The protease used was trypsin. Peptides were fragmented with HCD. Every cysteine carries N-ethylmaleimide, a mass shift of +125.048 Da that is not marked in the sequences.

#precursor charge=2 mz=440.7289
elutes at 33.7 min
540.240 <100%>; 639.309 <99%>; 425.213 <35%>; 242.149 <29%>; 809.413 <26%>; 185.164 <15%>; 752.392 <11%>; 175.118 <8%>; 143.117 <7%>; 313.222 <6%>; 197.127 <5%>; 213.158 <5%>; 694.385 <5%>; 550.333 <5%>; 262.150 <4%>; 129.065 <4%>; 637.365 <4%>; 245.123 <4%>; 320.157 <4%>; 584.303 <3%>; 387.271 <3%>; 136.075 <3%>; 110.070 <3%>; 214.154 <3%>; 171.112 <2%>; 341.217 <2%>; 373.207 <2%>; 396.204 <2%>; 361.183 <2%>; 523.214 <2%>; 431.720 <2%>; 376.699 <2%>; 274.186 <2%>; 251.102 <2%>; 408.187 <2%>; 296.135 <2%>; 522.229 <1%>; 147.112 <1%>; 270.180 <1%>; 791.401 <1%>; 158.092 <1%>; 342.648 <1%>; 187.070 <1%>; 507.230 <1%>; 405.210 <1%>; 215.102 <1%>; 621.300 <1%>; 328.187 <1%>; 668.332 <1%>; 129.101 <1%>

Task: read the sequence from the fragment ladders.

The precursor has m/z 440.7289 and charge 2+, which gives a neutral mass of 879.443 Da.

y ions, from the C-terminus, starting at water plus a proton (19.018):
y1 175.118: +156.100 = R
y2 262.150: +87.032 = S
y3 425.213: +163.063 = Y
y4 540.240: +115.027 = D
y5 639.309: +99.069 = V
y6 752.392: +113.083 = L/I
y7 809.413: +57.021 = G
Interval from the last y ion to the full peptide (MH+): 71.04 = A

b-ion ladder, read starting at the N-terminus, from a single proton (1.007):
b 129.065: +128.058 = a mass that would fit Q, or A + G
b 242.149: +113.084 = L/I
b 341.217: +99.068 = V

AGLVDYSR, calculated mass 879.445 Da, is the peptide that was matched. Caveat: nothing in these steps tells L from I.

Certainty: near certain, 99%
Marked peaks: 129.065 b2, 136.075 Imm-Y, 143.117 internal GL-CO, 158.092 y1-NH3, 171.112 internal GL, 175.118 y1, 185.164 internal LV-CO, 213.158 internal LV, 214.154 a3, 215.102 internal VD, 242.149 b3, 245.123 y2-NH3, 251.102 internal YS, 262.150 y2, 270.180 internal GLV, 313.222 a4, 320.157 y5 2+, 328.187 internal LVD, 341.217 b4, 376.699 y6 2+, 396.204 y7-H2O 2+, 405.210 y7 2+, 408.187 y3-NH3, 425.213 y3, 431.720 parent-H2O 2+, 522.229 y4-H2O, 523.214 y4-NH3, 540.240 y4, 621.300 y5-H2O, 639.309 y5, 752.392 y6, 791.401 y7-H2O, 809.413 y7